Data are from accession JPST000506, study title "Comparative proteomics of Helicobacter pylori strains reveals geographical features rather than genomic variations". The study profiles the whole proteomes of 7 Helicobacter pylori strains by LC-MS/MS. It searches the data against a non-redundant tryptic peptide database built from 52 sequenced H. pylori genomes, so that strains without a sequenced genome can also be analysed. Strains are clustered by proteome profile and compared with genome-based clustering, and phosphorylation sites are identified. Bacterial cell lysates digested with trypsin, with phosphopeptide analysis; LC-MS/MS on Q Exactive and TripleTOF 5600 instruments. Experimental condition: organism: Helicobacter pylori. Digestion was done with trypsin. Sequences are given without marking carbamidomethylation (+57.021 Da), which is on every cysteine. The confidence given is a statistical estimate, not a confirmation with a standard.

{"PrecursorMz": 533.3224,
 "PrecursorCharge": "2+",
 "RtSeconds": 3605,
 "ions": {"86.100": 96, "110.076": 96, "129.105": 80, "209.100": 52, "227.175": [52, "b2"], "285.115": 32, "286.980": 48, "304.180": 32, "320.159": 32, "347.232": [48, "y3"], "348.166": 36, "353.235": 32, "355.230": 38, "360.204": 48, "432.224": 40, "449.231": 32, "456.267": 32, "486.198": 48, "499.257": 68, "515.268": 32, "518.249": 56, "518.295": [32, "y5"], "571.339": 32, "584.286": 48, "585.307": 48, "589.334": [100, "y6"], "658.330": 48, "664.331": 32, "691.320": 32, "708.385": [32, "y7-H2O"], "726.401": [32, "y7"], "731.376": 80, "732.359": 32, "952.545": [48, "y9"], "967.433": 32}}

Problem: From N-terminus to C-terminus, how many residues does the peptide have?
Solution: Its length is 10 residues.

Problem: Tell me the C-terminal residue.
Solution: That is lysine (K).

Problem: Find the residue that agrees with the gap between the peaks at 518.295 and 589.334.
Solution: Spacing 71.039 -> alanine (A), residue mass 71.037.

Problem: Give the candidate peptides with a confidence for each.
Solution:
#1 LLLHANGSLK [secure, 99%]

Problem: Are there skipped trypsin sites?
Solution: Zero.

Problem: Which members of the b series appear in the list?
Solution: b2.

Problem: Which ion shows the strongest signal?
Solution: m/z 589.334 represents y6, namely the last 6 residues (ANGSLK), charge 1+.